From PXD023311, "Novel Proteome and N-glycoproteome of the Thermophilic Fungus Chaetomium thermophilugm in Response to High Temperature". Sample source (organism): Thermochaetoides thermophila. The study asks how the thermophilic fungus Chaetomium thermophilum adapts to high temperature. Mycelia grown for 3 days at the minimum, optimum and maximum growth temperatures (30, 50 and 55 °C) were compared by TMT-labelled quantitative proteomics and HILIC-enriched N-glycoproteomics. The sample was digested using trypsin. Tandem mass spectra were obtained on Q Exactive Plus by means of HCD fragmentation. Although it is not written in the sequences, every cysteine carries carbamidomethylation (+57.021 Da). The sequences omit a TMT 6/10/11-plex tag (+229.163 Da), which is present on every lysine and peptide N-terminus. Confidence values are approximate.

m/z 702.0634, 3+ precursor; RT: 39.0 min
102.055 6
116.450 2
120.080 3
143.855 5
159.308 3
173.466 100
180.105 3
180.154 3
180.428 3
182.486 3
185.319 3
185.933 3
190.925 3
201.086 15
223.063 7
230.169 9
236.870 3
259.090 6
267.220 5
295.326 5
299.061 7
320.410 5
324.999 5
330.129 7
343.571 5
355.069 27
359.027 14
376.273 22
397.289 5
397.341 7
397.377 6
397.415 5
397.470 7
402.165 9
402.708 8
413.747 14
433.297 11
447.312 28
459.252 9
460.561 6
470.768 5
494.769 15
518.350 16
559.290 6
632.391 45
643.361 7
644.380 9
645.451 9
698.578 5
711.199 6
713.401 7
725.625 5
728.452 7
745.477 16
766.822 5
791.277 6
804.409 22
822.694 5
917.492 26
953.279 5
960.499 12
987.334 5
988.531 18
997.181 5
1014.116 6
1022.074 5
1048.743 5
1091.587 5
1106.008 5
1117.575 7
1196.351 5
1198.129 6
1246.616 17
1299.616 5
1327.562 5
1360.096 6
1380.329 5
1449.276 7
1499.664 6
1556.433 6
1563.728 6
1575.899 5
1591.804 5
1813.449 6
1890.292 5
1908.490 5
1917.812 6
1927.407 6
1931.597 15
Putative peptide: TIAECLAEELINAAK
Conf.: almost certain, 99%
Modified residues: only the fixed ones; Elemental formula: C86[13C]8H160N20[15N]2O29S; Calculated mass: 2103.1651 Da; Precursor error: +1.5 ppm; Intensity explained: 31%; Backbone bonds with an ion: 11 of 14; Protein: 40S ribosomal protein s5-like protein (CTHT_0015350, G0S1Z0); Organism: Chaetomium thermophilum; Order not shown by the fragments: T1-E4
Fragment ions:
- E immonium, 102.055
- intact tag, 230.169
- internal AEE, 330.129
- y1, 376.273
- y2, 447.312
- y3, 518.350
- y4, 632.391
- b4, 644.380
- y5-NH3, 728.452
- y5, 745.477
- b5, 804.409
- b6, 917.492
- b7, 988.531
- b8, 1117.575
- b9, 1246.616